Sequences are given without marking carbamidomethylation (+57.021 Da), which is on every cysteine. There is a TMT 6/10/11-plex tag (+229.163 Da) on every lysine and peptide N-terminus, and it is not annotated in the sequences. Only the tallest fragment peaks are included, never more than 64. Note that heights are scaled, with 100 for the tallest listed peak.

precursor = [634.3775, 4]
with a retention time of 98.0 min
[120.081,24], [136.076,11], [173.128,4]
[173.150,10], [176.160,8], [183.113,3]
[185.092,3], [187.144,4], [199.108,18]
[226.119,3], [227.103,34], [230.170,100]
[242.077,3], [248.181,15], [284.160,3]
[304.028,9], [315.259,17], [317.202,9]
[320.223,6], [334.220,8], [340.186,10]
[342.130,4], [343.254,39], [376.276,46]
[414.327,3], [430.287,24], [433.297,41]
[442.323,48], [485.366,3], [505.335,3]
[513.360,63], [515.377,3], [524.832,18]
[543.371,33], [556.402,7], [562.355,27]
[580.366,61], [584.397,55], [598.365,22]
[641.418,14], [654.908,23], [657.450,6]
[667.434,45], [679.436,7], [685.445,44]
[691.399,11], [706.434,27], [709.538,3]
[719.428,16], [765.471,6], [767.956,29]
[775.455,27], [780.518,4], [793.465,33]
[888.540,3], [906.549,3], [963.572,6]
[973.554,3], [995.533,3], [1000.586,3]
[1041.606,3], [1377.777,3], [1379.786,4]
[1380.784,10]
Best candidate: IVAATLSDPELFKEWK
Chance of being right: 99%
Mods: only the fixed ones; Chemical formula: C111[13C]12H195N22[15N]3O31; Calculated monoisotopic mass: 2533.4764 Da; Backbone bonds with an ion: 13 of 15; Protein: Aspartate aminotransferase, cytoplasmic (Got1, P05201); Residues: 306-321; Precursor neutral mass: 2533.481 Da; Residues whose order the peaks leave open: L6-D8
Interpreted peaks: 120.08 (imm F) | 199.11 (internal-PE-CO) | 227.10 (internal-PE) | 230.17 (cleaved tag) | 315.26 (a1) | 340.19 (internal-PEL) | 342.13 (internal-DPE) | 343.25 (b1) | 376.28 (y1) | 414.33 (a2) | 442.32 (b2) | 485.37 (a3) | 505.34 (internal-FK) | 513.36 (b3) | 524.83 (y4++) | 556.40 (a4) | 562.36 (y2) | 584.40 (b4) | 598.37 (y5++) | 654.91 (y6++) | 657.45 (a5) | 667.43 (b5-H2O) | 685.45 (b5) | 691.40 (y3) | 719.43 (y7++) | 767.96 (y8++) | 780.52 (b6-H2O) | 973.55 (internal-PELFKE) | 1000.59 (b8)

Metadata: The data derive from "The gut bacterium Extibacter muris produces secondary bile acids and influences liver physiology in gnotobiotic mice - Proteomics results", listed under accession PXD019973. Biological source: Mus musculus. Sample details: material: liver. Enzyme used for proteolysis: trypsin. The data come from Q Exactive HF.